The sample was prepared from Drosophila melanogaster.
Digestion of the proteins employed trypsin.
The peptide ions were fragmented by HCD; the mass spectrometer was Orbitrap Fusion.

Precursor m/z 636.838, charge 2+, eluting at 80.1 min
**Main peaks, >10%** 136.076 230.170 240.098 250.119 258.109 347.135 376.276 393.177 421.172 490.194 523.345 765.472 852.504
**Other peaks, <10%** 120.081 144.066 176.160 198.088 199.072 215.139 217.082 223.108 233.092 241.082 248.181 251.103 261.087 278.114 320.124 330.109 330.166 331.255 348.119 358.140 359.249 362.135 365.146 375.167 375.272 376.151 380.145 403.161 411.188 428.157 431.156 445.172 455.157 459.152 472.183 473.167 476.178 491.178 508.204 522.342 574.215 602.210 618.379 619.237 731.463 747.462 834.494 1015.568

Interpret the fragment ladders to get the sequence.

Precursor (2+) at m/z 636.838: neutral mass 1271.661 Da.

For the y series, read from the C-terminus and start from water plus a proton (19.018):
y1 376.276: +357.258 = K(+229.16)
y2 523.345: +147.069 = F
y4 765.472: +242.127 = maybe E + L/I; order not shown
y5 852.504: +87.032 = S
y6 1015.568: +163.064 = Y
Mass difference, last y ion to MH+: 257.10 = maybe A + W, or E + Q; order not shown

b fragments, read from the N-terminus, starting with one proton (1.007):
b1 144.066: +143.059 = T with the terminal +42.01
b2 258.109: +114.043 = N
b3 421.172: +163.063 = Y
b4 508.204: +87.032 = S

From these steps alone: [Acetyl]-TNYS[242.127 Da]FK[TMT6plex].

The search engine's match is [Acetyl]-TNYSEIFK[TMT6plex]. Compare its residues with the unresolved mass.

242.127 Da is EI, whose residues add up to 242.127.
Calculated mass 1271.660 Da; observed 1271.661 Da.

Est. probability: 0.99
Fragment matches:
  120.08 immonium F
  136.08 immonium Y
  144.07 b1+
  199.07 SE-H2O internal
  217.08 SE internal
  223.11 YS-CO internal
  230.17 tag ion
  233.09 YS-H2O internal
  240.10 b2-H2O+
  241.08 b2-NH3+
  250.12 NY-CO internal
  251.10 YS internal
  258.11 b2+
  278.11 NY internal
  330.17 SEI internal
  347.14 NYS-H2O internal
  359.25 y1-NH3+
  362.14 YSE-H2O internal
  365.15 NYS internal
  376.28 y1+
  380.15 YSE internal
  393.18 a3+
  403.16 b3-H2O+
  421.17 b3+
  490.19 b4-H2O+
  491.18 b4-NH3+
  508.20 b4+
  523.35 y2+
  619.24 b5-H2O+
  747.46 y4-H2O+
  765.47 y4+
  834.49 y5-H2O+
  852.50 y5+
  1015.57 y6+